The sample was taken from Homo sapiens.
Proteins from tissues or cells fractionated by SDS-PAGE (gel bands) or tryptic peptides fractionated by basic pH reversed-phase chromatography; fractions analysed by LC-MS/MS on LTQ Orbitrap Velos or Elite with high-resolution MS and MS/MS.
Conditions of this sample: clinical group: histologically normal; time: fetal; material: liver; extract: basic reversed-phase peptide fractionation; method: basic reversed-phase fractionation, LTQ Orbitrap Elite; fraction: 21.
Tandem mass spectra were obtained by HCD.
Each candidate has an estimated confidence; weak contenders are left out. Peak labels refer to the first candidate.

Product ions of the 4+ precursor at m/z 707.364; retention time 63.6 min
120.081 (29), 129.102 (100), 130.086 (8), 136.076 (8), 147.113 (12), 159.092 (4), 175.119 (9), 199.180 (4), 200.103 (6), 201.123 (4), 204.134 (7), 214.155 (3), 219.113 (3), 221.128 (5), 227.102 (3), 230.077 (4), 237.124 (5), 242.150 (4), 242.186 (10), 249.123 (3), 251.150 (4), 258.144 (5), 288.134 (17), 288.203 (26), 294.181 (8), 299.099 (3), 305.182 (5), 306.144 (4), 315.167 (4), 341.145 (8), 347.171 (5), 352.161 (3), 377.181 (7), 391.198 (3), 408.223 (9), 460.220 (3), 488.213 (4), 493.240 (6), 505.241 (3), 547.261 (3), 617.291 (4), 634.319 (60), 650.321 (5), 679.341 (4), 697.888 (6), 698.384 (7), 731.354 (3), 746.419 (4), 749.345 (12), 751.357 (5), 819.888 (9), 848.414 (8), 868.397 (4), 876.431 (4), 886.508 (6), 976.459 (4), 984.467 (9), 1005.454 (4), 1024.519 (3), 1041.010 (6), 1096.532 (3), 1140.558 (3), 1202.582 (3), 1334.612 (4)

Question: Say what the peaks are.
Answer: [(120.081, "imm F"), (129.102, "y1-H2O"), (130.086, "y1-NH3"), (147.113, "y1"), (242.186, "b2"), (288.134, "internal-GTF-H2O"), (294.181, "y2"), (306.144, "internal-GTF"), (341.145, "internal-PEN"), (347.171, "internal-FAQ"), (352.161, "internal-HVD"), (377.181, "internal-GTFA"), (391.198, "y3-NH3"), (408.223, "y3"), (488.213, "internal-PENF"), (493.240, "y8++"), (617.291, "y5-NH3"), (634.319, "y5"), (746.419, "b7"), (749.345, "y6"), (751.357, "y12++"), (819.888, "y13++"), (848.414, "y7"), (876.431, "y14++"), (984.467, "y16++"), (1041.010, "y17++"), (1096.532, "y18-NH3++"), (1140.558, "y19++")]

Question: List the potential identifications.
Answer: LKGTFAQLSELHC[Carbamidomethyl]DKLHVDPENFK
Posterior probability: 0.99

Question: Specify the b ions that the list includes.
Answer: b2 and b7.

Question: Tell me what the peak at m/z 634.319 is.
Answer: The ion y5 gives the peak at m/z 634.319; it corresponds to the last 5 residues (PENFK), charge 1+.